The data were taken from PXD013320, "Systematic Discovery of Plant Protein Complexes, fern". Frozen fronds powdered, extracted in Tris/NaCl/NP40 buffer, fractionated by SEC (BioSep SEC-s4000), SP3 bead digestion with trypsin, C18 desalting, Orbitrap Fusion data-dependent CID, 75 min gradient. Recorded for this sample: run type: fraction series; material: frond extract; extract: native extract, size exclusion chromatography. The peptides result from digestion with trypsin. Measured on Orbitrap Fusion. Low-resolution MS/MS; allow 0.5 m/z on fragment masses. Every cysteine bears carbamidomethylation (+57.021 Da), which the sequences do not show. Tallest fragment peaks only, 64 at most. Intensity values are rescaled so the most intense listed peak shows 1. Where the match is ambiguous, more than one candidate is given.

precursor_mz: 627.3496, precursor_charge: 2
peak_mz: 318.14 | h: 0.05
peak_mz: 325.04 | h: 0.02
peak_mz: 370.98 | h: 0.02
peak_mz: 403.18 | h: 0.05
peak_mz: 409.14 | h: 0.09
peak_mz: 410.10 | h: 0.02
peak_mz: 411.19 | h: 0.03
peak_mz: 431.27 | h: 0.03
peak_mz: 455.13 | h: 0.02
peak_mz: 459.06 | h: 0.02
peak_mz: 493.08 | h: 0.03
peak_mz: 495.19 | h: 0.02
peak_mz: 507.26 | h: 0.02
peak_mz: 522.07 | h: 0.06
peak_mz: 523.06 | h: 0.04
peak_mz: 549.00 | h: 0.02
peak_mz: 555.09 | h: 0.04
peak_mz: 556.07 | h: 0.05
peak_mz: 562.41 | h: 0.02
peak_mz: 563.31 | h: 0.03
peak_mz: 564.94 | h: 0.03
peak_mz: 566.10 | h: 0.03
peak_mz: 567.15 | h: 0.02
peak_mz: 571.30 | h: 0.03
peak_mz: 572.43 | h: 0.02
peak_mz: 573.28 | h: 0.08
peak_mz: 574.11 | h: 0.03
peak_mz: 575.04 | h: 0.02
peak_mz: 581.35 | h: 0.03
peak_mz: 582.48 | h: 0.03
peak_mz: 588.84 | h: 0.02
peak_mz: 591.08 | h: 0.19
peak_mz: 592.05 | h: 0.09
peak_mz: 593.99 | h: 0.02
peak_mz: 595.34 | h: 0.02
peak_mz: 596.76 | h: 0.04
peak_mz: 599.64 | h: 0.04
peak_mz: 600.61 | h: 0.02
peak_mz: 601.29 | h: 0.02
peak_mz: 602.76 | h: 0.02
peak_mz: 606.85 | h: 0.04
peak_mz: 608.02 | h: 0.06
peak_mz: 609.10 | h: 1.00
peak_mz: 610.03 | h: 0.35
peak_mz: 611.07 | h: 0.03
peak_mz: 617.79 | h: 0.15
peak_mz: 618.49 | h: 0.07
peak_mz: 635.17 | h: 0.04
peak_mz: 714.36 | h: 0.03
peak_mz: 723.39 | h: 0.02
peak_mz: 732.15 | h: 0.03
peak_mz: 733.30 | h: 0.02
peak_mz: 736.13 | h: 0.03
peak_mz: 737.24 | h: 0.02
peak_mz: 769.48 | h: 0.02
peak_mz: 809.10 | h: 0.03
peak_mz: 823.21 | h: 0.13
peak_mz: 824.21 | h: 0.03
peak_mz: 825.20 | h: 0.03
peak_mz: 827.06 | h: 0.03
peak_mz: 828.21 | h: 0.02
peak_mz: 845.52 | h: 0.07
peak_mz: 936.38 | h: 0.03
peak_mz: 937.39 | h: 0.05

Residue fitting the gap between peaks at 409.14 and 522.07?
Spacing 112.93 -> leucine or isoleucine (L/I), residue mass 113.08.

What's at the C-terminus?
The residue is arginine (R).

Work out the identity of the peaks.
409.14 y3 +SM[Oxidation]R, 522.07 y4 +L, 635.17 y5 +L, 823.21 y7 +ST, 936.38 y8 +I, 732.15 b7, 591.08 a6, 410.10 y3 M+1, 824.21 y7 M+1

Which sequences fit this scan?
LGFISTLLSM[Oxidation]R (0.99)